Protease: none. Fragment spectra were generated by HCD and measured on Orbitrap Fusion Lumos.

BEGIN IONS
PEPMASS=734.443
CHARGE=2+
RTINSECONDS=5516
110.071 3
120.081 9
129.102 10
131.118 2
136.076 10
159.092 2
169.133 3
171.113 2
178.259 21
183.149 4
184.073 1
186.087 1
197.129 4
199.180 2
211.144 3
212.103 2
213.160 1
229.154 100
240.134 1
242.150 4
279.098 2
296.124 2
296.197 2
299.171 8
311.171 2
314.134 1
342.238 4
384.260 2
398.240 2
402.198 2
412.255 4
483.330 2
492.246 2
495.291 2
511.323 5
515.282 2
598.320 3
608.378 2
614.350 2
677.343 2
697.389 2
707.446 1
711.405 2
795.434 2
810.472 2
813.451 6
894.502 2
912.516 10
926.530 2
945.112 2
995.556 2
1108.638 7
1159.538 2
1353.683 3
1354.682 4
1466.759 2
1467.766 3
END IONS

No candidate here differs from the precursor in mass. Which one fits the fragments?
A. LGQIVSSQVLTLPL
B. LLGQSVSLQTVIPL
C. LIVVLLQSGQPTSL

Result: A, LGQIVSSQVLTLPL. Tally of matched b and y ions: 8 for A, 4 for B and 0 for C.

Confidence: 0.99
What each peak is:
ion	m/z
b2	171.113
internal GQ	186.087
y2-H2O	211.144
internal IV	213.160
y2	229.154
internal QI	242.150
b3	299.171
y3	342.238
a4	384.260
internal GQIV	398.240
internal VSSQ	402.198
b4	412.255
a5	483.330
b5	511.323
b8-H2O	795.434
b8	813.451
b9-H2O	894.502
b9	912.516
b11-H2O	1108.638